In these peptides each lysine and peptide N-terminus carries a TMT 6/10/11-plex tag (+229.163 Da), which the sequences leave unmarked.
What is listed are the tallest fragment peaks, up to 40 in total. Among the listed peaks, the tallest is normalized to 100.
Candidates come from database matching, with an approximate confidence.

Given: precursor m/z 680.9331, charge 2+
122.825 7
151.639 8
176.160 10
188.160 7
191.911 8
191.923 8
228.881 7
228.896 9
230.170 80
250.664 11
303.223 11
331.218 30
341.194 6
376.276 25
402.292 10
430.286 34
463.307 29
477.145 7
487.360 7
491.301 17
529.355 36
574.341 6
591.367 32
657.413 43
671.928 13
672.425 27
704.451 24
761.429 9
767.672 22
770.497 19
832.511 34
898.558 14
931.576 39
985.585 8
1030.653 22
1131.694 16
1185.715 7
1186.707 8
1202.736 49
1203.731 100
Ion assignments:
ion	m/z
y1 +K	376.28
y2 +S	463.31
y3 +Q	591.37
y4 +I	704.45
y5 +Q	832.51
y6 +V	931.58
y7 +V	1030.65
b1 +T	331.22
b2 +V	430.29
b3 +V	529.36
b4 +Q	657.41
b5 +I	770.50
b6 +Q	898.56
b7 +S	985.59
y3-NH3	574.34
a1	303.22
a2	402.29
p-H2O^2+	671.93
p-NH3^2+	672.43
whole tag	230.17
Leading candidate: TVVQIQSK 0.99
Elemental formula: C55[13C]8H111N13[15N]2O17; Calculated monoisotopic mass: 1359.8491 Da; Error: +1.8 ppm; Share of listed intensity explained: 62%; Cleavages seen: 7 of 7; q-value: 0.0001; Taxon: Lacticaseibacillus rhamnosus; Precursor neutral mass: 1359.852 Da

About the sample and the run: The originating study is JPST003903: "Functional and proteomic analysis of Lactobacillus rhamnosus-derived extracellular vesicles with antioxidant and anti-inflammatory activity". Sampled organism(s): Lacticaseibacillus rhamnosus. Sample details: strain: BS-Pro-8 (KCTC 15876BP); material: bacterial vesicles (extracellular vesicles and cell-derived vesicles, pooled); method: TMT 6-plex, nano-LC C18, Orbitrap Exploris 480; tmt channels: extracellular vesicles and cell-derived vesicles. The digesting enzyme was trypsin. The data were collected using HCD fragmentation.